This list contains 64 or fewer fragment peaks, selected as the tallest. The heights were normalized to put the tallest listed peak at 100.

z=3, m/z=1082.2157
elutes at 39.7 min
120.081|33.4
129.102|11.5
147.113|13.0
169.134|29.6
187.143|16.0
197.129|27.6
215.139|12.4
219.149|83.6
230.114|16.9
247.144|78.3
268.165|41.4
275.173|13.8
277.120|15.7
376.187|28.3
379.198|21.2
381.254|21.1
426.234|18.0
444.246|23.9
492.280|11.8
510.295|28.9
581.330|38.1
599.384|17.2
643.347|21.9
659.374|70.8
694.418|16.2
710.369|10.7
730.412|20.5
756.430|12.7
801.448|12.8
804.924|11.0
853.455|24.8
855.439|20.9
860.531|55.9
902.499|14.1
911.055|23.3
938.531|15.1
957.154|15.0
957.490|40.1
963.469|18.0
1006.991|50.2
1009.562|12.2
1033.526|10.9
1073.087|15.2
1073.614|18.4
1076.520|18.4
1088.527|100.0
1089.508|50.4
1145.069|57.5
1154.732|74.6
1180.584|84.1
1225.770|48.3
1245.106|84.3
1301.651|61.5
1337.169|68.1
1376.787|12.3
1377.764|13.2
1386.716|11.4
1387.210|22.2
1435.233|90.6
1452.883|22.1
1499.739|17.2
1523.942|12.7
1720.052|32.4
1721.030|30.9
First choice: VFEPVALEAIYSTDYQRTQMTAAPTSVQK 0.99
PTMs: none; Elemental formula: C144H226N36O47S; Monoisotopic mass: 3243.6122 Da; Precursor error: +4.0 ppm; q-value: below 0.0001; Taxon: Cellulophaga lytica; Neutral mass: 3243.625 Da; Order not fixed by the main ion series: V1-F2, T13-D14, Y15-Q19, P24-V27
Marked peaks:
120.081|33.4 "imm(F)"
129.102|11.5 "y1-18"
147.113|13.0 "y1"
169.134|29.6 "int PV-28"
187.143|16.0 "?"
197.129|27.6 "int PV"
215.139|12.4 "?"
219.149|83.6 "a2"
230.114|16.9 "int TQ"
247.144|78.3 "b2"
268.165|41.4 "int PVA"
275.173|13.8 "y2"
277.120|15.7 "int FE"
376.187|28.3 "b3"
379.198|21.2 "?"
381.254|21.1 "int PVAL"
426.234|18.0 "?"
444.246|23.9 "y4-17"
492.280|11.8 "?"
510.295|28.9 "int PVALE"
581.330|38.1 "int PVALEA"
599.384|17.2 "?"
643.347|21.9 "b6"
659.374|70.8 "y6"
694.418|16.2 "?"
710.369|10.7 "?"
730.412|20.5 "y7"
756.430|12.7 "b7"
801.448|12.8 "y8"
804.924|11.0 "?"
853.455|24.8 "?"
855.439|20.9 "y15(2+)"
860.531|55.9 "?"
902.499|14.1 "y9"
911.055|23.3 "?"
938.531|15.1 "?"
957.154|15.0 "y26(3+)"
957.490|40.1 "y26(3+)+i"
963.469|18.0 "y17(2+)"
1006.991|50.2 "y18(2+)"
1009.562|12.2 "?"
1033.526|10.9 "y10"
1073.087|15.2 "?"
1073.614|18.4 "?"
1076.520|18.4 "?"
1088.527|100.0 "y19(2+)"
1089.508|50.4 "?"
1145.069|57.5 "y20(2+)"
1154.732|74.6 "?"
1180.584|84.1 "y21(2+)"
1225.770|48.3 "?"
1245.106|84.3 "y22(2+)"
1301.651|61.5 "y23(2+)"
1337.169|68.1 "y24(2+)"
1376.787|12.3 "?"
1377.764|13.2 "?"
1386.716|11.4 "y25(2+)"
1387.210|22.2 "y25(2+)+i"
1435.233|90.6 "y26(2+)"
1452.883|22.1 "?"
1499.739|17.2 "y27(2+)"
1523.942|12.7 "?"
1720.052|32.4 "?"
1721.030|30.9 "?"

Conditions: Species listed for the study: Cellulophaga lytica and Pseudosulfitobacter pseudonitzschiae. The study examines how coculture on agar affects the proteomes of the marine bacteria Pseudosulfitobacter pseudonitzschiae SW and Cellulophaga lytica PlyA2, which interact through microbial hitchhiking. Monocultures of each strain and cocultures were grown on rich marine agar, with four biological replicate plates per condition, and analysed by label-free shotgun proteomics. The proteins underwent trypsin digestion. Instrument used: Orbitrap Exploris 480. Fragmentation used: HCD.